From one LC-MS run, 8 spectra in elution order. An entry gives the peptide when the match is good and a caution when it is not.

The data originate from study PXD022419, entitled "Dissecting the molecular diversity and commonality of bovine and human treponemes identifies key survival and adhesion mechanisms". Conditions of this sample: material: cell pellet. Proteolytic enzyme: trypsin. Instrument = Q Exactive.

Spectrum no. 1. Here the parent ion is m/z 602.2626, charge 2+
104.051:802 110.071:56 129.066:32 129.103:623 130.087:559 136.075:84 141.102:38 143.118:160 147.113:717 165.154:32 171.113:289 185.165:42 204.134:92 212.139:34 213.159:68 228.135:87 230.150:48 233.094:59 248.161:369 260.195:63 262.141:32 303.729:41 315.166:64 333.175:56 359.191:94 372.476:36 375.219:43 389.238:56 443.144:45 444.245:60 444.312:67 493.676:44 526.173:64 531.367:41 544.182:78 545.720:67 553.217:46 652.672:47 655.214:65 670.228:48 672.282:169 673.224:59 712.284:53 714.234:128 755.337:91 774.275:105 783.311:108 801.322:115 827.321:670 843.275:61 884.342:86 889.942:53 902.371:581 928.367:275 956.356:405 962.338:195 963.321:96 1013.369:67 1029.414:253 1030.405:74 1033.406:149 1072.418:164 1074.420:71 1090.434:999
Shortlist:
  LGMTETGDETK with a sodium ion in place of a proton (+21.982 Da); the site is not settled, probable
Neutral mass: 1202.511 Da
Fragment ions: 1090.43 y10+ | 104.05 imm. M | 147.11 y1+ | 827.32 b8+ | 129.10 y1-H2O+ | 902.37 y8+ | 130.09 y1-NH3+ | 956.36 b9+ | 248.16 y2+ | 171.11 b2+ | 928.37 a9+ | 672.28 y6+ | 1072.42 y10-H2O+ | 143.12 a2+ | 1033.41 y9+ | 801.32 y7+ | 783.31 y7-H2O+ | 359.19 y3-H2O+ | 545.72 y10++ | 233.09 int(MT) | 230.15 y2-H2O+ | 553.22 y5-H2O+

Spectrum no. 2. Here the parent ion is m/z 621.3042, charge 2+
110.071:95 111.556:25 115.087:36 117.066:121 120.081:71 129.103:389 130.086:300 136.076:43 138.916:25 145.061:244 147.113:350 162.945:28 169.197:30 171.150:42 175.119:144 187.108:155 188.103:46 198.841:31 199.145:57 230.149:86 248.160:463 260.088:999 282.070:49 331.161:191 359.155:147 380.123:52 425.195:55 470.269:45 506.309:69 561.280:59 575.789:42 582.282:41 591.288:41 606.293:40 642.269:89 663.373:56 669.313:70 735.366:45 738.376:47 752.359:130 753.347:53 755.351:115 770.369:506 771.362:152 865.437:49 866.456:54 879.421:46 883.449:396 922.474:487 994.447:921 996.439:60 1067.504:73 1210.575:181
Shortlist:
  SGDVITAVNDTK plus a sodium ion in place of a proton (+21.982 Da), site not determined, probable
Neutral mass: 1240.594 Da
Fragment ions: 260.09 b3+ | 994.45 b10+ | 770.37 y7+ | 248.16 y2+ | 883.45 y8+ | 129.10 y1-H2O+ | 147.11 y1+ | 130.09 y1-NH3+ | 145.06 b2+ | 331.16 a4+ | 359.16 b4+ | 752.36 y7-H2O+ | 117.07 a2+ | 230.15 y2-H2O+ | 669.31 y6+ | 753.35 y7-NH3+ | 865.44 y8-H2O+

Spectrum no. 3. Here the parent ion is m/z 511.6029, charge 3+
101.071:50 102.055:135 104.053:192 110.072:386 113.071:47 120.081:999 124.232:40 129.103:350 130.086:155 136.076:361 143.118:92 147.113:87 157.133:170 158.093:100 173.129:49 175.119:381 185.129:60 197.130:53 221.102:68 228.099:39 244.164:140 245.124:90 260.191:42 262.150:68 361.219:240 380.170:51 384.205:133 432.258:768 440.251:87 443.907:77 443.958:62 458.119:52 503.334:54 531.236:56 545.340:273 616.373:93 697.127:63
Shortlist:
  FVHM[Oxidation]LN[Deamidated]GTAIAVSR, probable
Mods: oxidation on M4 and deamidation on N6; Calculated monoisotopic mass: 1531.7817 Da; Intensity explained: 65%; Neutral mass: 1531.787 Da
Fragment ions: 120.08 imm. F | 432.26 y4+ | 110.07 imm. H | 175.12 y1+ | 545.34 y5+ | 361.22 y3+ | 104.05 imm. M | 157.13 int(AI-CO) | 384.21 b3+ | 158.09 y1-NH3+ | 616.37 y6+ | 245.12 y2-NH3+ | 262.15 y2+ | 185.13 int(AI) | 531.24 b4+

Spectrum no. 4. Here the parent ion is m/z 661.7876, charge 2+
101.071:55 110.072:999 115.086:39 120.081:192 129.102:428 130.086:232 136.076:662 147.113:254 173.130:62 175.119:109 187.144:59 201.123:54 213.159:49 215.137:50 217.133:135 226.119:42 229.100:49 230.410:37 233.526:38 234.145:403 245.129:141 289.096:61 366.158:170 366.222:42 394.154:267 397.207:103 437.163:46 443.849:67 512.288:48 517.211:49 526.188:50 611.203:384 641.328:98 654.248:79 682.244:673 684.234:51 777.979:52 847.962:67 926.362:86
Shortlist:
  C[Pyro-carbamidomethyl]LHC[Carbamidomethyl]GAPFYSK, likely
Neutral mass: 1321.561 Da
Fragment ions: 110.07 imm. H | 682.24 b6+ | 136.08 imm. Y | 129.10 y1-H2O+ | 234.15 y2+ | 611.20 b5+ | 394.15 b3+ | 147.11 y1+ | 130.09 y1-NH3+ | 120.08 imm. F | 366.16 a3+ | 245.13 int(PF) | 217.13 int(PF-CO) | 397.21 y3+ | 641.33 y5+ | 926.36 b8+ | 654.25 a6+ | 289.10 int(C[Carbamidomethyl]GA) | 229.10 a2+ | 226.12 int(GAP)

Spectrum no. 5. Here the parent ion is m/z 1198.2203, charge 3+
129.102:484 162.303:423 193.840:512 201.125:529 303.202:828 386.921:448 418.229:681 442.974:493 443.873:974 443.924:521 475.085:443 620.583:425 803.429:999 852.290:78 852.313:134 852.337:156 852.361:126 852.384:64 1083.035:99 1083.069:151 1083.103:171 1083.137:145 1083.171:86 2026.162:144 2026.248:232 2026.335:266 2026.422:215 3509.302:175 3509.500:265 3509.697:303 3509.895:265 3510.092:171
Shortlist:
  SSSDKMSEIGSDLSSNMSETASSIN[Deamidated]QISANIDGVK as its M+2 isotope, unlikely
  SSSDKMSEIGSDLSSN[Deamidated]MSETASSINQISANIDGVK as its M+2 isotope, unlikely
  SSSDKMSEIGSDLSSNMSETASSINQ[Deamidated]ISANIDGVK as its M+2 isotope, unlikely
Neutral mass: 3591.639 Da (M+2 peak)
Fragment ions for the leading candidate: 803.43 y8+ | 303.20 y3+ | 418.23 y4+ | 129.10 y1-H2O+ | 852.34 b8+

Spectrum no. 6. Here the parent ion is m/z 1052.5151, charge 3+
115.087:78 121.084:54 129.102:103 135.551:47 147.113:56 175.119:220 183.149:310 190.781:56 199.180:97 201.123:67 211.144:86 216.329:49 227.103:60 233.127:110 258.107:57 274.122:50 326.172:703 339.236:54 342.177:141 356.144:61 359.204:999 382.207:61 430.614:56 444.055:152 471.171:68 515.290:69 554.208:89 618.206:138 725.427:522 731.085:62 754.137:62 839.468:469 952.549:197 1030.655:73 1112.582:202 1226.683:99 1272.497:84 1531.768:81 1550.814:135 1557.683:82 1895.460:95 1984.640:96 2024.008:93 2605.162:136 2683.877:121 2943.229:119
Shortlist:
  ILPEEDM[Oxidation]PYLDDGTPLDIC[Carbamidomethyl]LNPLGVPSR, likely
Neutral mass: 3154.523 Da
Fragment ions: 359.20 y3+ | 326.17 int(PLD) | 725.43 y7+ | 839.47 y8+ | 183.15 int(LP-CO) | 175.12 y1+ | 1112.58 y10+ | 952.55 y9+ | 342.18 y3-NH3+ | 618.21 int(PEEDM[Oxidation]) | 1550.81 y14+ | 199.18 a2+ | 211.14 int(LP) | 515.29 y5+ | 471.17 int(PEED) | 356.14 int(PEE) | 382.21 int(NPLG) | 227.10 int(PE) | 274.12 int(IC[Carbamidomethyl])

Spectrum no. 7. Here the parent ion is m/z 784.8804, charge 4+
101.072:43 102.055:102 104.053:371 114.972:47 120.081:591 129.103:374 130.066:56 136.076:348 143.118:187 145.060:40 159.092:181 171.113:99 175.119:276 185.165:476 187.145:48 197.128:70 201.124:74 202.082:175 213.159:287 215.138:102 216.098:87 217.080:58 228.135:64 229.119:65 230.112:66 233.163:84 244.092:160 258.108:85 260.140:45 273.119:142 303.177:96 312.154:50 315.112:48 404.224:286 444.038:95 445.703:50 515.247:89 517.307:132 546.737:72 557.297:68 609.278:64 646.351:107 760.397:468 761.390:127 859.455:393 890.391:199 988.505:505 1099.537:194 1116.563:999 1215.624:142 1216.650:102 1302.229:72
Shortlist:
  VITDSMNEMASGAVQISN[Deamidated]AVQEVNEITQR as its M+1 isotope, possible
  VITDSMNEMASGAVQ[Deamidated]ISNAVQEVNEITQR as its M+1 isotope, unlikely
Neutral mass: 3135.492 Da (M+1 peak)
Fragment ions for the leading candidate: 1116.56 y9+ | 988.51 y8+ | 185.17 a2+ | 760.40 y6+ | 859.46 y7+ | 104.05 imm. M | 213.16 b2+ | 404.22 y3+ | 175.12 y1+ | 890.39 b8+ | 1099.54 y9-NH3+ | 143.12 int(AV-CO) | 244.09 int(NE) | 1215.62 y10+ | 517.31 y4+ | 646.35 y5+ | 102.06 imm. E | 215.14 int(IT) | 171.11 int(AV) | 303.18 y2+ | 216.10 int(ASG) | 258.11 int(QE) | 201.12 int(IS) | 197.13 int(IT-H2O) | 230.11 int(TQ) | 229.12 int(EV) | 228.14 int(VQ) | 217.08 int(TD) | 187.15 int(IT-CO) | 101.07 imm. Q | 145.06 int(SG)

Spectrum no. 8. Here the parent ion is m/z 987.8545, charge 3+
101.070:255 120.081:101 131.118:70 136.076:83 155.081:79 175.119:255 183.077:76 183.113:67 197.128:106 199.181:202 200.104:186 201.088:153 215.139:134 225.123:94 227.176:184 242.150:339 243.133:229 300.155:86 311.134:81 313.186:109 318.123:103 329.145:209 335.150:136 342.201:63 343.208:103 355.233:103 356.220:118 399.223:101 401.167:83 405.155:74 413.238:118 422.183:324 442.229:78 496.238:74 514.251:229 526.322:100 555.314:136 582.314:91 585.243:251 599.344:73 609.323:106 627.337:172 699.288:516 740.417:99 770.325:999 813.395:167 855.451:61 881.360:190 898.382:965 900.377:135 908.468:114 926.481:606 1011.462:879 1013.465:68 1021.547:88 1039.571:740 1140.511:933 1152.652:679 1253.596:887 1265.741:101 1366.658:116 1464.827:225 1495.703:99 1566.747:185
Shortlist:
  LGLDDLLDAILLQAEILELQANYSC[Carbamidomethyl]R as its M+2 isotope, confident
Mods: carbamidomethylation on C25; Calculated monoisotopic mass: 2958.5372 Da; Intensity explained: 92%; Neutral mass: 2960.542 Da (M+2 peak)
Fragment ions: 770.33 y6+ | 898.38 y7+ | 1140.51 y9+ | 1253.60 y10+ | 1011.46 y8+ | 1039.57 b10+ | 1152.65 b11+ | 926.48 b9+ | 699.29 y5+ | 242.15 int(LQ) | 422.18 y3+ | 101.07 imm. Q | 175.12 y1+ | 585.24 y4+ | 243.13 int(EI) | 514.25 b5+ | 1464.83 b14+ | 329.15 int(QAE) | 199.18 int(LL-CO) | 881.36 y7-NH3+ | 200.10 int(QA) | 1566.75 y13+ | 227.18 int(LL) | 627.34 b6+ | 201.09 int(AE) | 335.15 y2+ | 215.14 int(EI-CO) | 356.22 int(EIL) | 413.24 int(LLDA) | 1366.66 y11+ | 908.47 b9-H2O+ | 313.19 int(LQA) | 609.32 b6-H2O+ | 318.12 y2-NH3+ | 355.23 int(LLQ) | 399.22 b4+ | 1265.74 b12+ | 740.42 b7+ | 1495.70 y12+ | 225.12 int(EI-H2O) | 1021.55 b10-H2O+ | 300.16 int(LDA) | 136.08 imm. Y | 401.17 int(GLDD) | 311.13 int(QAE-H2O) | 442.23 int(LQAE) | 183.08 int(AE-H2O) | 496.24 b5-H2O+ | 405.16 y3-NH3+ | 599.34 a6+ | 342.20 int(DLL) | 855.45 b8+